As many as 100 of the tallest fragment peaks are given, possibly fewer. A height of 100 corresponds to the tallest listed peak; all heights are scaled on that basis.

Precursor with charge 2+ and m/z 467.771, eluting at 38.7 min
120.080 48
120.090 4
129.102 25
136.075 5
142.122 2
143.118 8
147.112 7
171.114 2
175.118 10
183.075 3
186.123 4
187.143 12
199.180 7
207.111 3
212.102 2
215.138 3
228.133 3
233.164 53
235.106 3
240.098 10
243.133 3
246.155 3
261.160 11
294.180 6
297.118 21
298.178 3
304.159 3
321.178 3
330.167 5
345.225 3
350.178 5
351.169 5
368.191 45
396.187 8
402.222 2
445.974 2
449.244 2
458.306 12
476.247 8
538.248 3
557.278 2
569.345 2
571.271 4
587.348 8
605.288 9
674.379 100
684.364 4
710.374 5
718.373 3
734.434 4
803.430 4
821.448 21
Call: LFSELVAR, probability 99%
Modified residues: none | Molecular formula: C43H71N11O12 | Calculated monoisotopic mass: 933.5284 Da | Share of listed intensity explained: 58% | Backbone bonds with an ion: 7 of 7 | Source protein: Ran GTPase-activating protein 2 (ran-2, P34342) | Protein positions: 936-943
Identified fragments:
120.08 Imm-F
143.12 internal-VA-CO
171.11 internal-VA
175.12 y_1
207.11 internal-FS-CO
215.14 internal-EL-CO
233.16 a_2
235.11 internal-FS
243.13 internal-EL
246.16 y_2
261.16 b_2
294.18 y_5++
330.17 internal-SEL
345.23 y_3
402.22 y_7-H2O++
458.31 y_4
587.35 y_5
674.38 y_6
803.43 y_7-H2O
821.45 y_7

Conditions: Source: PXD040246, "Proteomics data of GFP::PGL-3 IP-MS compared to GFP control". The sample comes from Caenorhabditis elegans. Sample conditions: material: embryos; treatment: heat stress (26 °C); extract: GFP-Trap immunoprecipitation. The proteins were cleaved with trypsin. The mass spectrometer used was Orbitrap Exploris 480, with HCD as the fragmentation method.